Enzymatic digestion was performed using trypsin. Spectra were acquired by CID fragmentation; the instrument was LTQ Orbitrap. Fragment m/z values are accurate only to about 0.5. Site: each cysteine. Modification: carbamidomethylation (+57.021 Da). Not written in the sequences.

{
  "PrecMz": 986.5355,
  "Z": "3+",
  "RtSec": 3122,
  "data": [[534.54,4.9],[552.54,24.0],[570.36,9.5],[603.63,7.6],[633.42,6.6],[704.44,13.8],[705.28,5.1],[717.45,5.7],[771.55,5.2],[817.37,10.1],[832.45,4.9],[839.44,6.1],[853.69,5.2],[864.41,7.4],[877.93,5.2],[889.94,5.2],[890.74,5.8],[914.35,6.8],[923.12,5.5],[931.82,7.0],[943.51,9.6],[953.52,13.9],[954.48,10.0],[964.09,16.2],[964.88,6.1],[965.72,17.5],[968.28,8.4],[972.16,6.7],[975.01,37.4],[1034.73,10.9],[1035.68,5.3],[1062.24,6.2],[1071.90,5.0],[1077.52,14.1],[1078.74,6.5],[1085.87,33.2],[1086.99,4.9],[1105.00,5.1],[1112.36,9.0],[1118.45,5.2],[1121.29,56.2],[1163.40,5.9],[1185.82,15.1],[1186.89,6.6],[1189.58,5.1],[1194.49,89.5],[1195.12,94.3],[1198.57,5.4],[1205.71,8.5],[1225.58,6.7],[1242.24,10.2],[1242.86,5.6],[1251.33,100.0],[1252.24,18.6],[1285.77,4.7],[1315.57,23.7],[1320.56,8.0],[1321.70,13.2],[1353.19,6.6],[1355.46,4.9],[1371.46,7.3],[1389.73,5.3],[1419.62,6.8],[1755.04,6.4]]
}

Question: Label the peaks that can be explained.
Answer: 633.42 (y7), 704.44 (y8 +A), 817.37 (y9 +L), 1077.52 (y11 +IF), 1205.71 (y12 +K), 1419.62 (y14 +VD), 953.52 (y18^2+), 1085.87 (y20^2+ +TY), 1121.29 (y21^2+ +A), 1195.12 (y22^2+ +F), 1251.33 (y23^2+ +I), 1315.57 (y24^2+ +K), 943.51 (y26^3+ +AQ), 570.36 (b5), 717.45 (b6 +F), 1163.40 (b20^2+), 1198.57 (b21^2+ +A), 1185.82 (y22-18^2+), 1242.24 (y23-18^2+), 1189.58 (b21-18^2+), 1112.36 (y21-18^2+ or y21-17^2+), 1320.56 (y13 or b24^2+), 705.28 (y8 13C)

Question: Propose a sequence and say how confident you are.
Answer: {"EAQKIFATYTQEQVDKIFLAAATAATK": "90%"}

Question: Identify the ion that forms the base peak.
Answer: Ion: y23^2+. m/z: 1251.33. Corresponds to the last 23 residues (IFATYTQEQVDKIFLAAATAATK), charge 2+.